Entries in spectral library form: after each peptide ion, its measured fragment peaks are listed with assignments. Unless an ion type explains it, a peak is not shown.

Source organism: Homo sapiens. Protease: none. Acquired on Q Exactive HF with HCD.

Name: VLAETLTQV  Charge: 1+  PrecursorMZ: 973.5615
72.082 25 imm(V)
86.097 40 imm(L/I)
101.072 16 imm(Q)
185.166 30 a2
213.160 80 b2
228.135 35 y2-H2O
246.146 42 y2
284.125 50 internal AET-H2O
284.198 56 b3
298.177 23 internal TLT-H2O
302.136 65 internal AET
314.172 45 internal LAE
316.188 20 internal TLT
329.182 18 y3-H2O
347.194 45 y3
385.246 25 a4
413.241 51 b4
415.221 55 internal LAET
442.267 20 y4-H2O
486.293 27 a5
496.278 100 b5-H2O
514.289 68 b5
543.316 25 y5-H2O
599.379 21 a6
609.363 58 b6-H2O
627.374 34 b6
710.411 37 b7-H2O
Confidence in the match: almost certain, 98%

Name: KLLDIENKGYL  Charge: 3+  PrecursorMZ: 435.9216
101.108 12 a1
102.056 99 imm(E)
132.102 99 y1
136.076 64 imm(Y)
224.177 9 b2-H2O
225.161 9 b2-NH3
242.187 12 b2
300.168 14 internal NKG
327.276 7 a3
337.261 13 b3-H2O
342.203 15 internal LLD
355.272 20 b3
452.288 14 b4-H2O
453.273 7 b4-NH3
463.232 14 internal NKGY
470.299 100 b4
480.283 17 y4
555.389 12 a5
583.384 31 b5
594.327 31 y5
705.359 16 y6-H2O
723.368 9 y6
Confidence in the match: almost certain, 99%

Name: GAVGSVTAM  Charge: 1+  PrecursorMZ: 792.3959
60.045 29 imm(S)
72.082 100 imm(V)
74.061 11 imm(T)
101.072 15 a2
150.059 16 y1
221.096 17 y2
226.119 42 internal VGS-H2O
228.135 30 b3
244.130 19 internal VGS
285.157 27 b4
322.144 23 y3
344.193 21 a5
345.178 27 internal GSVT
354.178 95 b5-H2O
372.189 45 b5
453.247 44 b6-H2O
554.295 19 b7-H2O
625.332 12 b8-H2O
Confidence in the match: highly likely, 95%

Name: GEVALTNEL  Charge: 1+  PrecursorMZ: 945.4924
72.082 31 imm(V)
86.097 41 imm(L/I)
187.072 31 b2
243.134 25 y2-H2O
258.146 27 a3
261.145 10 y2
284.197 10 internal VAL
286.141 88 b3
286.177 15 internal ALT
300.156 16 internal EVA
329.183 19 a4
339.167 9 b4-H2O
345.142 36 internal TNE
357.178 100 b4
375.188 14 y3
442.267 24 a5
458.227 35 y4-H2O
470.265 18 b5
476.237 15 y4
543.315 10 a6
553.300 12 b6-H2O
571.312 21 b6
572.295 9 y5-NH3
Confidence in the match: almost certain, 98%

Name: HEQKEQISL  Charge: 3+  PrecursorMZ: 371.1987
84.045 7 imm(E-H2O)
84.082 13 imm(K-NH3)
86.097 100 imm(L/I)
101.072 6 imm(Q)
102.056 10 imm(E)
110.072 20 imm(H)
132.102 37 y1
201.124 4 y2-H2O
219.135 12 y2
239.115 3 a2
249.099 2 b2-H2O
267.110 11 b2
317.652 7 b5-H2O^2+
326.657 4 b5^2+
377.158 5 b3-H2O
381.681 4 b6-H2O^2+
382.173 5 b6-NH3^2+
390.687 10 b6^2+
395.169 6 b3
447.229 3 b7^2+
634.297 5 b5-H2O
Confidence in the match: almost certain, 99%